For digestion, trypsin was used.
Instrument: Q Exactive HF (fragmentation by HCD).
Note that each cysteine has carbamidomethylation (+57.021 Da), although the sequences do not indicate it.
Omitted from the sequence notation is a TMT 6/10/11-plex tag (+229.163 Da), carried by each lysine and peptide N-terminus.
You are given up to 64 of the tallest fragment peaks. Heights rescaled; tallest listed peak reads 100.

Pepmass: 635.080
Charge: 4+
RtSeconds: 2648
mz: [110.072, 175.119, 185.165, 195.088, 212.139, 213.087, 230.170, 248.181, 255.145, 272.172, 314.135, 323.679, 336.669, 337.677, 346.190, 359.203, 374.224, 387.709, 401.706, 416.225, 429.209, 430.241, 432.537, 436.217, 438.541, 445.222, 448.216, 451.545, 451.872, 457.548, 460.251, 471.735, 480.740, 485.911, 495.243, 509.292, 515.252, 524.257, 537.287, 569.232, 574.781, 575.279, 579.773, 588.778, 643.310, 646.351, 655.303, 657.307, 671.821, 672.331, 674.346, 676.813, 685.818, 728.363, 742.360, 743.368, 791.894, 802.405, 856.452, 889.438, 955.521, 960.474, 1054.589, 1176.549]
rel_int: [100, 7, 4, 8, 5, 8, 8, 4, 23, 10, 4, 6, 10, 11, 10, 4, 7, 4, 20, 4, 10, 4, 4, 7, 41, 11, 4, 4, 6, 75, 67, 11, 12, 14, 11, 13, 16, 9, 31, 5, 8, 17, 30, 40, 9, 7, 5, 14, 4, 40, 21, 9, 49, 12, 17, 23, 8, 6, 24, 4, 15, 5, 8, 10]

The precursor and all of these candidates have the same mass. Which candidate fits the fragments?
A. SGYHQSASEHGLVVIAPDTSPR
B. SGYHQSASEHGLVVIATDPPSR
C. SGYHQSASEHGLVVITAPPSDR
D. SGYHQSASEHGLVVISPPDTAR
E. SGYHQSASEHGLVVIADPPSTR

Best fit: A
Compare the matched b and y ions: 31 for A, 28 for B, 25 for C, 25 for D and 28 for E.

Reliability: 0.99
Labelled peaks: H immonium = 110.072, b11+++ = 457.548, y4 = 460.251, b11++ = 685.818, b10+++ = 438.541, y6 = 672.331, b9++ = 588.778, b3 = 537.287, b9-H2O++ = 579.773, y8 = 856.452, y7 = 743.368, y2-NH3 = 255.145, b4 = 674.346, b5++ = 401.706, y5 = 575.279, b12++ = 742.360, b8-H2O++ = 515.252, y9 = 955.521, b10++ = 657.307, a3 = 509.292, b7++ = 480.740, b6++ = 445.222, b7-H2O++ = 471.735, b12+++ = 495.243, b4++ = 337.677, b9 = 1176.549, y6++ = 336.669, y2 = 272.172, b8++ = 524.257, b11-H2O++ = 676.813, cleaved tag = 230.170, b13++ = 791.894, int(HG) = 195.088, int(PD) = 213.087, y10 = 1054.589, y1 = 175.119, b6-H2O++ = 436.217, b2 = 374.224, a4 = 646.351, b5 = 802.405, b7 = 960.474, y6-NH3 = 655.303, y3 = 359.203, b6 = 889.438, int(PDT) = 314.135